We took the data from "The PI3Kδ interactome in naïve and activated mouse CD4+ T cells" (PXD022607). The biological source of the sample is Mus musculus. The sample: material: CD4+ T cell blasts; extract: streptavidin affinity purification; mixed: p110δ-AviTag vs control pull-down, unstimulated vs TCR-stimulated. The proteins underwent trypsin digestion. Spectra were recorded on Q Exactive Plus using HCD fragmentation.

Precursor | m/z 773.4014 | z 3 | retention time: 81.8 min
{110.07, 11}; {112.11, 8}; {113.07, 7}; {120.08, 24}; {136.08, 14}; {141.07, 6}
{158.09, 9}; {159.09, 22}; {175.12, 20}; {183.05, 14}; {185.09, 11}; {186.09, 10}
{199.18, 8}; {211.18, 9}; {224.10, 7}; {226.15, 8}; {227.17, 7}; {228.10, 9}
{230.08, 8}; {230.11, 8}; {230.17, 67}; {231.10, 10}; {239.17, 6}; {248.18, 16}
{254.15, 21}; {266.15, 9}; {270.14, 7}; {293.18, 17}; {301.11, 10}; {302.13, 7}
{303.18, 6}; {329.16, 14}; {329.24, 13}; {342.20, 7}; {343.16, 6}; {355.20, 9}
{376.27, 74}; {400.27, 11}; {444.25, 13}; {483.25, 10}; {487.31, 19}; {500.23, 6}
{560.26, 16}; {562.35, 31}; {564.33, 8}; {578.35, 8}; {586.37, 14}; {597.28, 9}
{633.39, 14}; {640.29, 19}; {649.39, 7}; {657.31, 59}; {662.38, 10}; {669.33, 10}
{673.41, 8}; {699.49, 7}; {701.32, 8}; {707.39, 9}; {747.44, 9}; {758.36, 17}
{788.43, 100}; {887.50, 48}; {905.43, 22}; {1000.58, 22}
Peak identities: 175.12 y(1), 303.18 y(2), 560.26 y(4), 657.31 y(5), 329.16 y(5)^2, 758.36 y(6), 905.43 y(7), 329.24 b(1), 400.27 b(2), 487.31 b(3), 586.37 b(4), 673.41 b(5), 788.43 b(6), 887.50 b(7), 1000.58 b(8), 158.09 y(1)-NH3, 640.29 y(5)-NH3, 186.09 internal-NA, 199.18 internal-LL-CO, 227.17 internal-LL, 230.08 internal-DN, 301.11 internal-DNA, 302.13 internal-VSD, 342.20 internal-LLD, 343.16 internal-LDN, 120.08 imm(F), 230.17 intact tag
Peptide: [TMT6plex]-VASVSDVLLDNAFTPPC[Carbamidomethyl]QR
Match probability: 99%
Modifications: a TMT 6/10/11-plex tag on the N-terminus and carbamidomethylation on C17; Chemical formula: C98[13C]4H165N26[15N]O32S; Theoretical neutral mass: 2317.1939 Da; Precursor error: -5.0 ppm; Explained intensity: 55%; Bonds covered: 14 of 18; Observed mass: 2317.182 Da; Peptide ends: one end was not made by the enzyme